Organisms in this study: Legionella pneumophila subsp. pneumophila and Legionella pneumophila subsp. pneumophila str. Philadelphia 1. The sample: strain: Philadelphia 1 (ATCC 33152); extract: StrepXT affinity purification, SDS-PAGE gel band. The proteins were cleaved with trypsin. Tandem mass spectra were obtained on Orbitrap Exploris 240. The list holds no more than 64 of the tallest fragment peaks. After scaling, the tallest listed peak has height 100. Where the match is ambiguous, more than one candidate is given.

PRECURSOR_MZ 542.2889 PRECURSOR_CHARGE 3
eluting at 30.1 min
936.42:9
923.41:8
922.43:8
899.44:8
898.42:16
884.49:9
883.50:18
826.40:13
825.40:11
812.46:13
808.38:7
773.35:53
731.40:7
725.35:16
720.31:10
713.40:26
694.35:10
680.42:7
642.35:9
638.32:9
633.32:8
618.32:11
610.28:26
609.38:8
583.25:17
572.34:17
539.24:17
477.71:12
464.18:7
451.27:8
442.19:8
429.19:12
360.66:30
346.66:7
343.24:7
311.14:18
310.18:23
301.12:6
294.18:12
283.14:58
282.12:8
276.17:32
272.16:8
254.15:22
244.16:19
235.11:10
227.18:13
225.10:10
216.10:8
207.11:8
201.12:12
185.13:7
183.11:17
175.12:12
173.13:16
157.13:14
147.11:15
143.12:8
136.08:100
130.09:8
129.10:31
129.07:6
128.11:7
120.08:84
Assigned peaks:
ion	m/z
y1	147.11
y2	294.18
y5	638.32
y6	725.35
y7	826.40
b3	343.24
b5	572.34
y1-H2O	129.10
y1-NH3	130.09
y7-H2O	808.38
y8-H2O	922.43
y8-NH3	923.41
b8-NH3	883.50
immonium F	120.08
Matches:
1. KLTTQINTSSQEFK (prob. 0.99)
Modifications: none; Theoretical neutral mass: 1623.8468 Da; Mass error: -1.2 ppm; Share of listed intensity explained: 24%; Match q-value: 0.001; From protein: Propionyl CoA carboxylase beta subunit (lpg1827, Q5ZUH1); Neutral mass: 1623.845 Da; Peptide ends: one end was not made by the enzyme